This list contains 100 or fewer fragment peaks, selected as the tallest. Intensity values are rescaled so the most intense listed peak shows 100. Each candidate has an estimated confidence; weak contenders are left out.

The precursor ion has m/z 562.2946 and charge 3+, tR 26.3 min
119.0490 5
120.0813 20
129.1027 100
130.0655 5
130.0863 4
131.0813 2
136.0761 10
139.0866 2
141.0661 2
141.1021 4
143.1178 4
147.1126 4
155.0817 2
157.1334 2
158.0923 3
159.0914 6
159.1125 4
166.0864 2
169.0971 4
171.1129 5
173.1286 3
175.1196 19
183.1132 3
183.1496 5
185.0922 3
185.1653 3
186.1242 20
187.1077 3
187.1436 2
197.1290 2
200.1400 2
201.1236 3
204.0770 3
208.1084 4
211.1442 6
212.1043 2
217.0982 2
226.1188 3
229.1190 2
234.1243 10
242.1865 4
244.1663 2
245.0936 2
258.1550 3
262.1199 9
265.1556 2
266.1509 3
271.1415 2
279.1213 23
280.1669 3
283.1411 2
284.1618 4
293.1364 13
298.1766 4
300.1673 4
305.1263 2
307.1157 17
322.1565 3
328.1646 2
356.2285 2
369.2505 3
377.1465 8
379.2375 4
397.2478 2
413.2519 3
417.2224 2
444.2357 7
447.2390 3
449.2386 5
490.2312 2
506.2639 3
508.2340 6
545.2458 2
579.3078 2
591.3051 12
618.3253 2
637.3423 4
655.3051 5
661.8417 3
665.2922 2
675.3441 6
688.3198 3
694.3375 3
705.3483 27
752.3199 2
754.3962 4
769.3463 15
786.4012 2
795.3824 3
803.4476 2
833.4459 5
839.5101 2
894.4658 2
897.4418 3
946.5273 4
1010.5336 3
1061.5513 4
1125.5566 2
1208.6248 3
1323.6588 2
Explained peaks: 175.12 y1 +R; 322.16 y2 +M(ox); 508.23 y3 +W; 655.31 y4 +F; 769.35 y5 +N; 897.44 y6 +K; 1010.53 y7 +L; 1125.56 y8 +D; 786.40 y12^2; 171.11 b2 +IG; 413.25 b4 +KN; 675.34 b6 +FD; 158.09 y1-17; 258.16 y2-64; 305.13 y2-17; 444.24 y3-64; 591.31 y4-64; 705.35 y5-64; 752.32 y5-17; 833.45 y6-64; 946.53 y7-64; 1061.55 y8-64; 1208.62 y9-64; 754.40 y12-64^2; 141.10 b3-18^2; 143.12 a2; 120.08 Imm-F; 159.09 Imm-W
Hits:
1) IGKNFDLKNFWM(ox)R	99%
Modified residues: oxidation on M12
Calculated mass: 1683.8555 Da
Precursor mass error: +3.8 ppm
Share of listed intensity explained: 32%
Backbone bonds with an ion: 11 of 12
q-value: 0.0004
Protein: Alginate export domain-containing protein (NITMOv2_4425, A0A0K2GIM6)
Location: 68-80
Protein's organism: Nitrospira moscoviensis
Order not shown by the fragments: K3-N4

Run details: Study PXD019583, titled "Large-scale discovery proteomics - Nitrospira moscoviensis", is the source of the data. Species: Nitrospira moscoviensis. Conditions of this sample: strain: M-1; genome: NZ_CP011801.1; material: cells; medium: NOB mineral salts medium with nitrite; setting: membrane bioreactor, steady state; extract: membrane protein fraction (DDM solubilised). The enzyme used for digestion was trypsin. The instrument was Q Exactive.